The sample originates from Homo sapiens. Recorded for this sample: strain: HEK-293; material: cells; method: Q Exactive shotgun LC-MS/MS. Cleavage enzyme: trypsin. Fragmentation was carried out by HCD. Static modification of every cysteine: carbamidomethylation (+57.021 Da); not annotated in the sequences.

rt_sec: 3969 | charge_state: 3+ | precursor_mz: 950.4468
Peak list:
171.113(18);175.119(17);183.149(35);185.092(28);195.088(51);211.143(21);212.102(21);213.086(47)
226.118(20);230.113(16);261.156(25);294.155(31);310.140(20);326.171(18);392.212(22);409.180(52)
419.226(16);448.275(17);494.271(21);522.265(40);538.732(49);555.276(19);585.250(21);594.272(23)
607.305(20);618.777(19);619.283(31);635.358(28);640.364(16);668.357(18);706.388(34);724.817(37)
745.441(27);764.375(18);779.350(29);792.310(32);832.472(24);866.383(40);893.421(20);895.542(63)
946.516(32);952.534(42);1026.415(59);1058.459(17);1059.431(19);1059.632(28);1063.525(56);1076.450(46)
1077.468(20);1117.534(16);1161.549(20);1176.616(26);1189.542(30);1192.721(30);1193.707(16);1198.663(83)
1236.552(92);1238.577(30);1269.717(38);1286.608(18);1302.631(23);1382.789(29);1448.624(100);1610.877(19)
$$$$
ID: PSSAYNGDLNGLLVPDPLCSGDSTSANK
Reliability: highly likely
Molecular formula: C119H189N33O46S | Calculated mass: 2848.3185 Da | Protein's organism: Homo sapiens | Stretches of unproven order: P1-S2, S3-D8, L9-G11, P15-D16, P17-L18, G21-D22, S23-T24, S25-A26, N27-K28
Peak assignments: y14 = 1448.62; y12 = 1236.55; y10 = 1026.42; b11 = 1076.45; y9 = 866.38; y14++ = 724.82; b8 = 792.31; b12 = 1189.54; y8 = 779.35; b2 = 185.09; y2 = 261.16; b13 = 1302.63; internal-PDP = 310.14; a12 = 1161.55; y6 = 607.31; y12++ = 618.78; b11-NH3 = 1059.43; internal-DPL = 326.17; b11-H2O = 1058.46; y4 = 419.23